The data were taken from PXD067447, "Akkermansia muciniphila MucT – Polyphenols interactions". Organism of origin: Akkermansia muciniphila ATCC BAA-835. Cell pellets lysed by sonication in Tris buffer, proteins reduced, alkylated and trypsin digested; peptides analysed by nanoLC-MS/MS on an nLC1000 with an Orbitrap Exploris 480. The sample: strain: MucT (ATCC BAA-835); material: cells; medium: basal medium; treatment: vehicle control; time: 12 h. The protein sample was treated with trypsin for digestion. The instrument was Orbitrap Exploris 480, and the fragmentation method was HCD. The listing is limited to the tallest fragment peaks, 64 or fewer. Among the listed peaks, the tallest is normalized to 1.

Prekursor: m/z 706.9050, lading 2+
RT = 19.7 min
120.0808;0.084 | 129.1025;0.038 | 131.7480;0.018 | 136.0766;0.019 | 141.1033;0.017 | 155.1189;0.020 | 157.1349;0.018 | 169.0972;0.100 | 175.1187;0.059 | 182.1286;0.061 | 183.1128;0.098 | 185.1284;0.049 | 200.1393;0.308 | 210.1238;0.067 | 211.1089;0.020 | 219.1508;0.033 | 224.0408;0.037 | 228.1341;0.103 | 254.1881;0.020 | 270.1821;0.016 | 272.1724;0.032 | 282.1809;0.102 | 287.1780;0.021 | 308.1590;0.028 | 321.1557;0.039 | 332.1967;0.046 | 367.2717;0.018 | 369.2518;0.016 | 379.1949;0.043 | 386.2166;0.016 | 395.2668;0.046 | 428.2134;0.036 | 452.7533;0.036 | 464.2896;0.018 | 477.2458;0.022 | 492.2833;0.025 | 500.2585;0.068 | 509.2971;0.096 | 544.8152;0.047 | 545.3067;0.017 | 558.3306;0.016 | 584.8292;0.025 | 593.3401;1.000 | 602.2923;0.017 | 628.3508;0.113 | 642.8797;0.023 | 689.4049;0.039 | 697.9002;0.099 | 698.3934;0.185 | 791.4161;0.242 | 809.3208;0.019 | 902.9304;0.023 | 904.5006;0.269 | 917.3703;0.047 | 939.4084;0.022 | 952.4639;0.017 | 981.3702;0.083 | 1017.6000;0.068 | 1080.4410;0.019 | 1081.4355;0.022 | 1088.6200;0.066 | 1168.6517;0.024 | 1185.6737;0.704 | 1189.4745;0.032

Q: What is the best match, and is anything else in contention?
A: QVPAILYKNNPR
Match confidence: 99%

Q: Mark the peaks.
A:
immonium Y: 136.0766
internal PA-CO: 141.1033
internal AI-CO: 157.1349
internal PA: 169.0972
y1: 175.1187
internal AI: 185.1284
a2: 200.1393
b2-H2O: 210.1238
b2-NH3: 211.1089
b2: 228.1341
y2: 272.1724
internal PAI: 282.1809
b3-NH3: 308.1590
b4-NH3: 379.1949
y3: 386.2166
internal PAIL: 395.2668
y7++: 452.7533
b5-NH3: 492.2833
y4: 500.2585
y8++: 509.2971
y9++: 544.8152
internal PAILY: 558.3306
y10-NH3++: 584.8292
y10++: 593.3401
y5: 628.3508
y11++: 642.8797
precursor-H2O++: 697.9002
precursor-NH3++: 698.3934
y6: 791.4161
y7: 904.5006
y9: 1088.6200
y10-NH3: 1168.6517
y10: 1185.6737

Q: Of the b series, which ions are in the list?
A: b2.